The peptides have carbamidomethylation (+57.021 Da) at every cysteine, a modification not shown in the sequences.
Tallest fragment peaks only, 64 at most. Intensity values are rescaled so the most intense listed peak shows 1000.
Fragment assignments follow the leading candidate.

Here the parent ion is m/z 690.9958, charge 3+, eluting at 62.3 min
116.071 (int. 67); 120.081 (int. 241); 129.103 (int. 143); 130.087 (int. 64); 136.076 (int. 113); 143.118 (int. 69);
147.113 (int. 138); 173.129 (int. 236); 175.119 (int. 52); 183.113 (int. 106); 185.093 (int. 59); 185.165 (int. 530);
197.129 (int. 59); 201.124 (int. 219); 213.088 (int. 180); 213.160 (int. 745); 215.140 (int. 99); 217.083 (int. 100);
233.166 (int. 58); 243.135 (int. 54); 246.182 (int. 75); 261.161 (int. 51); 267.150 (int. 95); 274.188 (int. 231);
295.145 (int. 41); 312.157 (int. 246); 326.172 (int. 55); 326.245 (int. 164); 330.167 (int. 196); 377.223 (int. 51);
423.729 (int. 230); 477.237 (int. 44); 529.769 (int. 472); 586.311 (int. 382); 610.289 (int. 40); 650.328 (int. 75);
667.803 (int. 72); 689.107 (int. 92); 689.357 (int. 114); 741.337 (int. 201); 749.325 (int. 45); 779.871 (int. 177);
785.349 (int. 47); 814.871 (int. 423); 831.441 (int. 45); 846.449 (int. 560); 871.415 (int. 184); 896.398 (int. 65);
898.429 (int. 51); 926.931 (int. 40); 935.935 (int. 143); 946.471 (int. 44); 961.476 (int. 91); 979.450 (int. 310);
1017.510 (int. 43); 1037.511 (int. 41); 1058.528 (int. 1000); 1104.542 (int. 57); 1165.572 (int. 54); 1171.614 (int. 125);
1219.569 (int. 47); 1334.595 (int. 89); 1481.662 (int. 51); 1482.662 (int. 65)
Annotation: 147.113 -> y1; 246.182 -> y2; 377.223 -> y3; 831.441 -> y6; 946.471 -> y7; 1017.510 -> y8; 1104.542 -> y9; 1219.569 -> y10; 610.289 -> y10²⁺; 1334.595 -> y11; 667.803 -> y11²⁺; 1481.662 -> y12; 741.337 -> y12²⁺; 814.871 -> y13²⁺; 871.415 -> y14²⁺; 935.935 -> y15²⁺; 979.450 -> y16²⁺; 201.124 -> b2; 330.167 -> b3; 129.103 -> y1-H2O; 130.087 -> y1-NH3; 926.931 -> y15-H2O²⁺; 183.113 -> b2-H2O; 312.157 -> b3-H2O; 173.129 -> a2; 477.237 -> int. SEIF; 120.081 -> imm. F; 136.076 -> imm. Y; 1482.662 -> y12 M+1
Ranking: {"ISEIFFDDSADKYYMVK": 0.99}
Theoretical neutral mass: 2069.9656 Da | Error: -0.0 ppm | Explained intensity: 37% | Residues the ladder does not order: K12-Y14

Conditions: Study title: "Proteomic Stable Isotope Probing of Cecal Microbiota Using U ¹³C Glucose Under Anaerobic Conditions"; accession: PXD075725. The sample: organism: mouse cecal microbiota; treatment: 100% U-13C glucose labelling; medium: deoxygenated M9 medium with 0.3 g/L sodium thioglycolate; setting: anaerobic incubation. Proteins were subjected to digestion with trypsin. For these measurements the instrument was Orbitrap Fusion Lumos and fragmentation was done by HCD.